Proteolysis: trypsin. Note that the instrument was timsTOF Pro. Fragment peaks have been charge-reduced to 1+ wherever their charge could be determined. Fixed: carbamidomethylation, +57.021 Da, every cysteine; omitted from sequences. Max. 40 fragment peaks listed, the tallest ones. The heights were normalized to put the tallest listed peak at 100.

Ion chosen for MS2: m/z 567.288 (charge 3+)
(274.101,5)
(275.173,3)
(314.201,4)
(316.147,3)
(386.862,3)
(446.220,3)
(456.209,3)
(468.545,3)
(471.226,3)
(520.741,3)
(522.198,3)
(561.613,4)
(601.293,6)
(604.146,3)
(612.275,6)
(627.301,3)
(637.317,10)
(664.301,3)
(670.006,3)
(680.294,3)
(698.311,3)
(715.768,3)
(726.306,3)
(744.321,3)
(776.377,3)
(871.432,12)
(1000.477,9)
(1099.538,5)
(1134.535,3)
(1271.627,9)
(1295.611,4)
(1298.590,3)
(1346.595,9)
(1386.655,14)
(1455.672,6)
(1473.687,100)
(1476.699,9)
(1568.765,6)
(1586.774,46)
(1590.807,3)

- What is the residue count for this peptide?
  Peptide length = 16 residues.

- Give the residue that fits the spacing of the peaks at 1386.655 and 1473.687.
  With a residue mass of 87.032, serine (S) matches the gap of 87.032.

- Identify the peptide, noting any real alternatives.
  LLSDATVEKDESHAGK
Chance of being right: 0.99
Competing matches: none

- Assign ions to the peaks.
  {"y3": 275.173, "p-NH3³⁺": 561.613, "y7-NH3": 726.306, "y8": 871.432, "y9": 1000.477, "y10": 1099.538, "y12": 1271.627, "y13": 1386.655, "y14-H2O": 1455.672, "y14": 1473.687, "y15-H2O": 1568.765, "y15": 1586.774}

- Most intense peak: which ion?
  The annotation at m/z 1473.687 is y14, which stands for the last 14 residues (SDATVEKDESHAGK), charge 1+.

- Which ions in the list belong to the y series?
  y3, y8, y9, y10, y12, y13, y14 and y15.

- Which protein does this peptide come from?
  Protein FAM50A (FAM50A, Q14320), residues 290 to 305.